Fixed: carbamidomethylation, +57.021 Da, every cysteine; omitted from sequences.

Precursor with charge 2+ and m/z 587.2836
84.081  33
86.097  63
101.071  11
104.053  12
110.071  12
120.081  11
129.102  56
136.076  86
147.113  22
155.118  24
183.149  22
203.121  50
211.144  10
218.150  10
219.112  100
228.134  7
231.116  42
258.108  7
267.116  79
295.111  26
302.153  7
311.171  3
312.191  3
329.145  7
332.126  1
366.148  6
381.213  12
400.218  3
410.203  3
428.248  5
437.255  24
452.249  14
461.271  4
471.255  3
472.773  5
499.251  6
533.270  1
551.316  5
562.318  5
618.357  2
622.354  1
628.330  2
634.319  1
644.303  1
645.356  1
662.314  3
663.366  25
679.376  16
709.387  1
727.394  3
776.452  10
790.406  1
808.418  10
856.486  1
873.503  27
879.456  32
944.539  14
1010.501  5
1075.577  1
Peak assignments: y1 147.11; y2 218.15; y3 381.21; y4 452.25; y5 551.32; y6 622.35; y7 679.38; y8 808.42; y9 879.46; y10 1010.50; b2 295.11; b3 366.15; y1-H2O 129.10; y8-H2O 790.41; a2 267.12; internal GAV 228.13; internal AEG 258.11; internal AEGA 329.15; internal MAE 332.13; K-NH3 immonium 84.08; M immonium 104.05; Y immonium 136.08
Best hit: YMAEGAVAYAK (confidence 99%)
Mods: none
Molecular formula: C53H80N12O16S
Precursor mass error: -0.8 ppm
Neutral mass: 1172.553 Da

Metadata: Protease used: trypsin. Instrument: Q Exactive HF.